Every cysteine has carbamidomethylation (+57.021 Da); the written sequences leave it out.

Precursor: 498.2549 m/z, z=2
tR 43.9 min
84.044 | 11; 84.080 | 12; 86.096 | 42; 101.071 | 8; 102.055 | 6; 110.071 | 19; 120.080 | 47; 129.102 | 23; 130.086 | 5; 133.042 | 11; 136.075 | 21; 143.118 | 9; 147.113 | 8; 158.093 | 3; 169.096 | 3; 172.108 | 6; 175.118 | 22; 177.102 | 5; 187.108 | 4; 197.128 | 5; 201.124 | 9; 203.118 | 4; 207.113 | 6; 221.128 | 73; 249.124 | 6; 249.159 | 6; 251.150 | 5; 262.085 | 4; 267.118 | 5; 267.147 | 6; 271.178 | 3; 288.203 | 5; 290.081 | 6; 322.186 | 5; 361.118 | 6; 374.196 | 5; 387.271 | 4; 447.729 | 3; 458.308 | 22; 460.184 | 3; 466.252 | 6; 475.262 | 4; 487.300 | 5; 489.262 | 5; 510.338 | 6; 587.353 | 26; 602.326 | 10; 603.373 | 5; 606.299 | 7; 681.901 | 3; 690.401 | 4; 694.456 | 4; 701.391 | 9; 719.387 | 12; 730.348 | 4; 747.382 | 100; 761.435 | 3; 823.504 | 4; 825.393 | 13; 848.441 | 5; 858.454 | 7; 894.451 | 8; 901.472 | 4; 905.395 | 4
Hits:
* TFCEAVLR (99%)
Modifications: only the fixed ones
Intensity explained: 59%
Cleavages seen: 7 of 7
Neutral mass: 994.495 Da
Assigned peaks:
y1+ 175.118
y2+ 288.203
y3+ 387.271
y4+ 458.308
y5+ 587.353
y6+ 747.382
y6++ 374.196
y7+ 894.451
y7++ 447.729
b2+ 249.124
y1-NH3+ 158.093
y2-NH3+ 271.178
y6-NH3+ 730.348
a2+ 221.128
int. CE-CO 262.085
int. CE 290.081
int. CEA 361.118
int. CEAV 460.184
immonium E-H2O 84.044
immonium L/I 86.096
immonium E 102.055
immonium F 120.080
immonium C(cam) 133.042

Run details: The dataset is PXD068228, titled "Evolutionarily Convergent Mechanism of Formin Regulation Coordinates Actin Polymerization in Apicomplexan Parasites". Sampled organism(s): Toxoplasma gondii ME49. The sample: strain: ME49; extract: in-gel tryptic digest. Protein digestion was performed with trypsin. Spectrometer: Orbitrap Eclipse.